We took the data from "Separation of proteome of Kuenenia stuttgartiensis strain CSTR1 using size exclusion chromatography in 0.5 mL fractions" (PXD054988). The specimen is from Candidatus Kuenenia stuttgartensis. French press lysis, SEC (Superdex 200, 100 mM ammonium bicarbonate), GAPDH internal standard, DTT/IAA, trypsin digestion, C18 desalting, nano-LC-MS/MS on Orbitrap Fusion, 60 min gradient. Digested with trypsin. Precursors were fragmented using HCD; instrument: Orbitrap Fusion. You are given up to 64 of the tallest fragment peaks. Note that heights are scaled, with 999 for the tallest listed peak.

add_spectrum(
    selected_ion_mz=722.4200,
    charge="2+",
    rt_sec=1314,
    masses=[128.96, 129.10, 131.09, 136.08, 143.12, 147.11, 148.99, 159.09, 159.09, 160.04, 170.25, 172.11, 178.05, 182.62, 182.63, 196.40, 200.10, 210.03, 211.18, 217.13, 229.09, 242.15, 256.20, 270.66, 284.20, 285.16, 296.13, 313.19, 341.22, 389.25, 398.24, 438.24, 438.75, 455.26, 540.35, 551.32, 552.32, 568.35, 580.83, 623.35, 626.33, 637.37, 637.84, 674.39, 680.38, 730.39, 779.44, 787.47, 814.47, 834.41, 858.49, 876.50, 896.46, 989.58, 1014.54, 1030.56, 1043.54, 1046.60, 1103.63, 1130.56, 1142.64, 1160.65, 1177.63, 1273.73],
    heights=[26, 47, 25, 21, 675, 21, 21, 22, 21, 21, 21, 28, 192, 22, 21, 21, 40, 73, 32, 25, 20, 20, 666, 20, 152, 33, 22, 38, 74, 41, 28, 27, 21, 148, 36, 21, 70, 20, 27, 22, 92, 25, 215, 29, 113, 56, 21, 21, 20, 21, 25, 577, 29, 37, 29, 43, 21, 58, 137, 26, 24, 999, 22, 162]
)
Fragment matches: {"y1-18": 129.10, "Y immonium": 136.08, "a1": 143.12, "y1": 147.11, "a2": 256.20, "b2": 284.20, "int. IGGG": 285.16, "b3": 341.22, "y4": 389.25, "b4": 398.24, "y9^2+": 438.75, "b5": 455.26, "a6": 540.35, "y5": 552.32, "b6": 568.35, "y13^2+": 580.83, "y6": 623.35, "y14^2+": 637.37, "y7": 680.38, "y8": 779.44, "y9": 876.50, "y10": 989.58, "y11": 1046.60, "y12": 1103.63, "y13": 1160.65, "y14": 1273.73}
Top candidate: (+57.02)-IIGGGLPVGAYGGKK
Est. probability: 75%
Also possible: n/a